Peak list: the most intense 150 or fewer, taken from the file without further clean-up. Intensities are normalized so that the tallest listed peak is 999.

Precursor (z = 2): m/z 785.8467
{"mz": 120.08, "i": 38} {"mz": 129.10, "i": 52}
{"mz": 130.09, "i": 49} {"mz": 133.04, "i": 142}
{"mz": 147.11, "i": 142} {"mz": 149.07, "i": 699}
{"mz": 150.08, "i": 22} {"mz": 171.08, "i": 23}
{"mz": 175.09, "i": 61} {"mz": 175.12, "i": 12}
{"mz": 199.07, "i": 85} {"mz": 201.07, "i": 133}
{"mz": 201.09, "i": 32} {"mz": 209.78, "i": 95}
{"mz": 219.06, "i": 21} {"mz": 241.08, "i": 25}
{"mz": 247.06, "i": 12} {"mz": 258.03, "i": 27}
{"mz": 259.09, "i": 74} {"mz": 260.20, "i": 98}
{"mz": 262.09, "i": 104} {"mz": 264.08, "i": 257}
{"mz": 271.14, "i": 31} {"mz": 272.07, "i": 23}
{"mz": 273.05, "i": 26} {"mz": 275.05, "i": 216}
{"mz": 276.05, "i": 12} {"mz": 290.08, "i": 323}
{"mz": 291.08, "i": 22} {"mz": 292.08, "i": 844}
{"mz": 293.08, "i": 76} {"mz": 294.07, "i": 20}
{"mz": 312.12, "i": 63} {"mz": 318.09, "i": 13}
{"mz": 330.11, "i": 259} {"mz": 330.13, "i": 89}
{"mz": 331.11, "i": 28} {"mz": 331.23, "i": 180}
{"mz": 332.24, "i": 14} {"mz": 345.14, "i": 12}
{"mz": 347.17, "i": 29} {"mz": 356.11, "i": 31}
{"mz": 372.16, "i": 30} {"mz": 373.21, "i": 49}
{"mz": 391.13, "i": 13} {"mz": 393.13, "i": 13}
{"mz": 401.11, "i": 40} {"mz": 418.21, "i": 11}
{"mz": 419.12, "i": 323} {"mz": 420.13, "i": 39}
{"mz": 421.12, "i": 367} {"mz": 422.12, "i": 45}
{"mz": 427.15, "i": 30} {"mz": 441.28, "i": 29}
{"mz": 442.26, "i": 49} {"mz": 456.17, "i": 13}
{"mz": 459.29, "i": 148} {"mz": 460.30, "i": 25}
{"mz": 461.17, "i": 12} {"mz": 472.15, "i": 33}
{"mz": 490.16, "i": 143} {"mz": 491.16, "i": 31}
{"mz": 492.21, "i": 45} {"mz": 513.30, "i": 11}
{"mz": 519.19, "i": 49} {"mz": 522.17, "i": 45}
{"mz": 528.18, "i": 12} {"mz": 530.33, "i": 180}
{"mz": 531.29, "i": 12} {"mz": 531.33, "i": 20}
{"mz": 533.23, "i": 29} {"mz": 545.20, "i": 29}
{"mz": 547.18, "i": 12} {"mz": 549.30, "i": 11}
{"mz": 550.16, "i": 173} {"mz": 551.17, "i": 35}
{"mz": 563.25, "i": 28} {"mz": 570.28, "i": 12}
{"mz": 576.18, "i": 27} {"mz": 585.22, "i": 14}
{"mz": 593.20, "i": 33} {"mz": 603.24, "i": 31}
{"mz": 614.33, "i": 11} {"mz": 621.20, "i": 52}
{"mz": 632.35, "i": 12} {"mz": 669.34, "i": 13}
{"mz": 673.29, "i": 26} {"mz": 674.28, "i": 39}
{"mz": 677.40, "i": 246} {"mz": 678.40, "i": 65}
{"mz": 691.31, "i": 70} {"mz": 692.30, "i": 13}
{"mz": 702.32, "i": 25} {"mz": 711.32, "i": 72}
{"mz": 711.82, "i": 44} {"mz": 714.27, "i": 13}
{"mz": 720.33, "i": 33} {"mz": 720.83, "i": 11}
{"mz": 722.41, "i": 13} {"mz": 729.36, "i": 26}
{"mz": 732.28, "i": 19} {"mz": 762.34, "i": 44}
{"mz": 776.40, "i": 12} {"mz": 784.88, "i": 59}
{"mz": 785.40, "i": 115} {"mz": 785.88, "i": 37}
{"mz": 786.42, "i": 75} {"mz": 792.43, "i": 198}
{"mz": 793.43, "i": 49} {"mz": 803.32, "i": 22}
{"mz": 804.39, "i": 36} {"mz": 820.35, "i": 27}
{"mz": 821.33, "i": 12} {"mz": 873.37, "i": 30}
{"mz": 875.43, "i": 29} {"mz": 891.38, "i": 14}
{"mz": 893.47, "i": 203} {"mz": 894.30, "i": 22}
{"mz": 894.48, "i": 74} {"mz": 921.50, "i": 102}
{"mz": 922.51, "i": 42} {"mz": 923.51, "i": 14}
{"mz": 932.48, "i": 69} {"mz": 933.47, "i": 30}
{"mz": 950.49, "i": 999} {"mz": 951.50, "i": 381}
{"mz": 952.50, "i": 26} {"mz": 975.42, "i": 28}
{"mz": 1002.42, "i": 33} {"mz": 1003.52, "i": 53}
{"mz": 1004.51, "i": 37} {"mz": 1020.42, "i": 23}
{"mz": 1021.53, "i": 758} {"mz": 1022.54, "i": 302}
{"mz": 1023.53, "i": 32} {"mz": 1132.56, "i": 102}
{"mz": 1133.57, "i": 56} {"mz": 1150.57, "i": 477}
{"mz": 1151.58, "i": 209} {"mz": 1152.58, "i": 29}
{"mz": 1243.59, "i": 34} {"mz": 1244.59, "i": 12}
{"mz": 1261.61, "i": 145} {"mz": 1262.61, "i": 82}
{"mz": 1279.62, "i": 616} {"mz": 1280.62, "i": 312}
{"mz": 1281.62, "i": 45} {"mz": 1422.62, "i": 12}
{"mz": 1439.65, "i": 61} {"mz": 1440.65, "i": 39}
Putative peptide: MC[Carbamidomethyl]EEAGTDFAQALK - 99%
PTMs: carbamidomethylation on C2
Molecular formula: C65H103N17O24S2
Bond coverage: 13 of 13
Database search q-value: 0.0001
Protein: Putative diflavin flavoprotein A 3 (dfa3, P74373)
Position in protein: 412-425
Precursor neutral mass: 1569.679 Da
Order taken from the database: none
What each peak is: 120.08 (imm F), 129.10 (y1-H2O), 130.09 (y1-NH3), 133.04 (imm C(cam)), 147.11 (y1), 201.09 (int EA), 241.08 (int EE-H2O), 259.09 (int EE), 260.20 (y2), 262.09 (int C[Carbamidomethyl]E-CO), 264.08 (a2), 271.14 (int AQA), 272.07 (int C[Carbamidomethyl]E-H2O), 290.08 (int C[Carbamidomethyl]E), 291.08 (int C[Carbamidomethyl]E iso1), 292.08 (b2), 293.08 (b2 iso1), 312.12 (int EEA-H2O), 330.13 (int EEA), 331.23 (y3), 332.24 (y3 iso1), 345.14 (int AGTD), 347.17 (int FAQ), 393.13 (a3), 401.11 (int C[Carbamidomethyl]EE-H2O), 418.21 (int FAQA), 419.12 (int C[Carbamidomethyl]EE), 420.13 (int C[Carbamidomethyl]EE iso1), 421.12 (b3), 422.12 (b3 iso1), 441.28 (y4-H2O), 442.26 (y4-NH3), 459.29 (y4), 460.30 (y4 iso1), 490.16 (int C[Carbamidomethyl]EEA), 491.16 (int C[Carbamidomethyl]EEA iso1), 513.30 (y5-NH3), 522.17 (a4), 530.33 (y5), 531.33 (y5 iso1), 550.16 (b4), 551.17 (b4 iso1), 593.20 (a5), 621.20 (b5), 677.40 (y6), 678.40 (y6 iso1), 711.32 (y13-H2O(2+)), 711.82 (y13-H2O(2+) iso1), 720.33 (y13(2+)), 720.83 (y13(2+) iso1), 792.43 (y7), 793.43 (y7 iso1), 893.47 (y8), 894.30 (b8), 894.48 (y8 iso1), 932.48 (y9-H2O), 933.47 (y9-NH3), 950.49 (y9), 951.50 (y9 iso1), 952.50 (y9 iso2), 1003.52 (y10-H2O), 1004.51 (y10-NH3), 1021.53 (y10), 1022.54 (y10 iso1), 1023.53 (y10 iso2), 1132.56 (y11-H2O), 1133.57 (y11-H2O iso1), 1150.57 (y11), 1151.58 (y11 iso1), 1152.58 (y11 iso2), 1261.61 (y12-H2O), 1262.61 (y12-H2O iso1), 1279.62 (y12), 1280.62 (y12 iso1), 1281.62 (y12 iso2), 1422.62 (y13-NH3), 1439.65 (y13), 1440.65 (y13 iso1)

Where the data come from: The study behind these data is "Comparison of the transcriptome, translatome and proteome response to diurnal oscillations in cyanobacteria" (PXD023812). This one is from Synechocystis sp. PCC 6803 substr. GT-I. Sample conditions: strain: PCC 6803 substrain GT-I; material: cells; medium: BG-11; setting: turbidostat photobioreactor, artificial day-night light regime, 7% CO2. Proteins were digested with trypsin. Fragmentation: HCD; instrument: Q Exactive HF.